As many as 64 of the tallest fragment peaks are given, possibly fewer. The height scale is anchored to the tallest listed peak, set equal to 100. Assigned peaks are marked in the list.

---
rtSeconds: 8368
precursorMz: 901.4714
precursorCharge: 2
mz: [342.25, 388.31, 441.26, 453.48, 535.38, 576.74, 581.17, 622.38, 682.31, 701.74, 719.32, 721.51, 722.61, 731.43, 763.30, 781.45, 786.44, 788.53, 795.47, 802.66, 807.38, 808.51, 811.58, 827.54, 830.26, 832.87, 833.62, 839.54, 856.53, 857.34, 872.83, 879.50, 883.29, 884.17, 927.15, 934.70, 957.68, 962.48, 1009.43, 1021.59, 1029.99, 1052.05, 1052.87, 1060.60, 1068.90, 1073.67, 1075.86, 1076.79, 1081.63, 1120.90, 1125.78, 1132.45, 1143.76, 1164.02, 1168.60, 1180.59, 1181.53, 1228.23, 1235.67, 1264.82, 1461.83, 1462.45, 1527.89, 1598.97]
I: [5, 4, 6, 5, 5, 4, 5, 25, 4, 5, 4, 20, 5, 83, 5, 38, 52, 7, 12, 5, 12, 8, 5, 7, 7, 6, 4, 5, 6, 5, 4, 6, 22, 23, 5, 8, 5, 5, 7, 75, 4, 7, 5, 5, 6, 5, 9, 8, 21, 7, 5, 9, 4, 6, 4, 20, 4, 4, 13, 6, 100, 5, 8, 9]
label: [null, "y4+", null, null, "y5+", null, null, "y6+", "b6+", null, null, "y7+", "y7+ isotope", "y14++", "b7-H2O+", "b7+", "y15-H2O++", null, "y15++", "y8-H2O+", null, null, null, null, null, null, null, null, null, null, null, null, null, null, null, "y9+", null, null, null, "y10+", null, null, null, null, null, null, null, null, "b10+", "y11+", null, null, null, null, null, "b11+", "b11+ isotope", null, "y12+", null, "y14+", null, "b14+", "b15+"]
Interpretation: (+26)-VSQPEDVSNVVSFLAGK (85%)
PTMs: an acetaldehyde adduct on the N-terminus
Calculated monoisotopic mass: 1800.9258 Da
Intensity explained: 65%
Backbone bonds with an ion: 12 of 16
Protein match: Diacetyl reductase [(S)-acetoin forming] (butA, P66775)
Residues: 223-239
Organism: Staphylococcus aureus
Stretches of unproven order: V1-S2, P4-E5, N9-V10, G16-K17

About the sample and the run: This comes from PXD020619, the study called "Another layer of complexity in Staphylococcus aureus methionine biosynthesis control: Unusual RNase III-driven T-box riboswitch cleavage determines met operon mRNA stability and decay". Sampled organism(s): Staphylococcus aureus subsp. aureus str. Newman. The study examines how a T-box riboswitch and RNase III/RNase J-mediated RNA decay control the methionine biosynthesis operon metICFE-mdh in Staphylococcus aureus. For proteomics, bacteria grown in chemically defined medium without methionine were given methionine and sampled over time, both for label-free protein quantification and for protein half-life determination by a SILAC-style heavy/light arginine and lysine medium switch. The peptides result from digestion with trypsin. Fragmentation used: CID. Fragment m/z values are accurate only to about 0.5.